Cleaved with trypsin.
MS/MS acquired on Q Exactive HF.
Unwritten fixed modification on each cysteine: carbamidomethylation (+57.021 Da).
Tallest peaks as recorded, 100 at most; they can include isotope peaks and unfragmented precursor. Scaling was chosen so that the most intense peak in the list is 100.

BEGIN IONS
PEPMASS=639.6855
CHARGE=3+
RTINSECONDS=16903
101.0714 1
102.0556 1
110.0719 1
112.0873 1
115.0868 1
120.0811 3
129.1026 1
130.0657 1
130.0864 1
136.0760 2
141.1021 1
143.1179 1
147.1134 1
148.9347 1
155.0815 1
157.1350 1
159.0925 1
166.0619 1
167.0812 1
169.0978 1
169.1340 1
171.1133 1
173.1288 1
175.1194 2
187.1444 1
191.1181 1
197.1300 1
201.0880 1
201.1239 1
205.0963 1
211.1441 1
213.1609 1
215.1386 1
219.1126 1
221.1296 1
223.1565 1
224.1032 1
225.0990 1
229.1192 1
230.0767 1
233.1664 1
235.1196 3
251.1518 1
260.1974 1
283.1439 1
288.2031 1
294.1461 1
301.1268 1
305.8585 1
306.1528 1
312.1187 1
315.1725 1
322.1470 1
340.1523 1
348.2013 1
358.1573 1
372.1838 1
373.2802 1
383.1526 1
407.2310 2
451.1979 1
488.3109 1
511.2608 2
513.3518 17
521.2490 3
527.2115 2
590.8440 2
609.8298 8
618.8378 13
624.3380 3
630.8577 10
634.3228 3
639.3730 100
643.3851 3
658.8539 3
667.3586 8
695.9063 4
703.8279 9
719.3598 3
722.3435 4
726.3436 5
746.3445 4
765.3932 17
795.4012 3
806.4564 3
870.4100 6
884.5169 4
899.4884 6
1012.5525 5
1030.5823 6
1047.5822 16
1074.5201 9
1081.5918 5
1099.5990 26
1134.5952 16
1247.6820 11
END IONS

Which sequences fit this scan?
1) EDLILPHSLTFYDLIK - 0.99

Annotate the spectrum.
y1 147.11, y2 260.20, y3 373.28, y3++ 187.14, y4 488.31, y7 899.49, y8 1012.55, y9 1099.60, y10++ 618.84, y11++ 667.36, b3 358.16, y1-H2O 129.10, y1-NH3 130.09, y9-H2O 1081.59, y10-H2O++ 609.83, y11-NH3++ 658.85, b3-H2O 340.15, a1 102.06, internal-LPH 348.20, internal-TFYD 527.21, immonium H 110.07, immonium F 120.08, immonium Y 136.08

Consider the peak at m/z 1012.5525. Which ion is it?
That peak, m/z 1012.5525, is y8: the last 8 residues (LTFYDLIK), charge 1+.

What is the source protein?
XAP5 protein, putative (BN1205_057230, B9PWT3, Toxoplasma gondii), residues 358 to 373.